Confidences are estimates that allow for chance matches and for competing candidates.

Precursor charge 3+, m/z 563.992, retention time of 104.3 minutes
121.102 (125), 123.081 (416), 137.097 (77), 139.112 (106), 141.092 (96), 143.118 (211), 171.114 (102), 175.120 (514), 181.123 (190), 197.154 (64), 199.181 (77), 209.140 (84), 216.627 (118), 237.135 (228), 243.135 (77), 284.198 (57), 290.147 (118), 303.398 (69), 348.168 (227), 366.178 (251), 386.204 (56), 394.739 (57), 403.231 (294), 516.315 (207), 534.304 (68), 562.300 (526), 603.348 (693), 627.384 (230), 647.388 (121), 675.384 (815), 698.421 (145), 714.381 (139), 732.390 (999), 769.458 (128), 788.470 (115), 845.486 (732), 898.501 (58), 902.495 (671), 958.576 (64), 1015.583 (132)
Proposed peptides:
1) HVEPVLLGIESIIDR	confident, 99%
Monoisotopic mass: 1688.9461 Da
Explained intensity: 80%
Bond coverage: 12 of 14
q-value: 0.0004
Observed mass: 1688.954 Da
Order not fixed by the main ion series: H1-V2, P4-V5
Annotation:
* 143.118 = int. LG-CO
* 171.114 = int. LG
* 175.120 = y1
* 209.140 = a2
* 237.135 = b2
* 243.135 = int. IE
* 284.198 = int. LLG
* 290.147 = y2
* 348.168 = b3-H2O
* 366.178 = b3
* 386.204 = y3-NH3
* 394.739 = b7 2+
* 403.231 = y3
* 516.315 = y4
* 534.304 = a5
* 562.300 = b5
* 603.348 = y5
* 647.388 = a6
* 675.384 = b6
* 714.381 = y6-H2O
* 732.390 = y6
* 788.470 = b7
* 845.486 = b8
* 902.495 = y8
* 958.576 = b9
* 1015.583 = y9

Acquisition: The sample derives from Methanococcus maripaludis. Sample conditions: strain: JJ (DSM 2067); genome: CP026606; material: cells; medium: McSe medium. Digested with trypsin. These are HCD spectra acquired on Q Exactive.